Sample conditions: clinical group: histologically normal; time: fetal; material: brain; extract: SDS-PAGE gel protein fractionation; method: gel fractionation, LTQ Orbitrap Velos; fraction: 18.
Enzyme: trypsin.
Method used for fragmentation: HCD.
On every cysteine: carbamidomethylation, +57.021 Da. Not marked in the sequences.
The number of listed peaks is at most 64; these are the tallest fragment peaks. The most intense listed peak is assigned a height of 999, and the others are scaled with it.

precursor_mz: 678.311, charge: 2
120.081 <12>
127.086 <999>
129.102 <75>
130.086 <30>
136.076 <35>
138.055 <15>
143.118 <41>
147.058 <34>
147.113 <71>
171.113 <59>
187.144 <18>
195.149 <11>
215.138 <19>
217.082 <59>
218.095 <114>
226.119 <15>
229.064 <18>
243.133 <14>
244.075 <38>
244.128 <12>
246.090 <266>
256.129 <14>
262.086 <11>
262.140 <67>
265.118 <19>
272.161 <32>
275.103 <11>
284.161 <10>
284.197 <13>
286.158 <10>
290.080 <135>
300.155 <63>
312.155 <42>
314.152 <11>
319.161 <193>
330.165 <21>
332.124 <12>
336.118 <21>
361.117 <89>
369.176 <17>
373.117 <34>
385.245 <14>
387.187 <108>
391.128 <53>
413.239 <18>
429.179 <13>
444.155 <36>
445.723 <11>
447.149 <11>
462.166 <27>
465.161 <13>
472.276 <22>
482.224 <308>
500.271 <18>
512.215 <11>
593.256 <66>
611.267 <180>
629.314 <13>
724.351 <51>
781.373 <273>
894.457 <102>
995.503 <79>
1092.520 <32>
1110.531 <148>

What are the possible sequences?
{"(+43.01)-AMDTLGIEYGDK": "99%"}

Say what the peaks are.
y4 482.224
y7 781.373
b2 246.090
y3 319.161
y5 611.267
y10 1110.531
a2 218.095
int DTLG 387.187
y8 894.457
b3 361.117
y9 995.503
y1-18 129.102
y1 147.113
y2 262.140
y5-18 593.256
int GIE 300.155
int LG 171.113
int DT 217.082
y6 724.351
int DTL-18 312.155
int LG-28 143.118
b4-18 444.155
imm(Y) 136.076
y10-18 1092.520
int TLG 272.161
y1-17 130.086
b4 462.166
int DTL 330.165
int YGD 336.118
int TL 215.138
int TL-28 187.144
int LGIE 413.239
int IE 243.133
int TLGI 385.245
int EYGD 465.161
int LGI 284.197
y2-18 244.128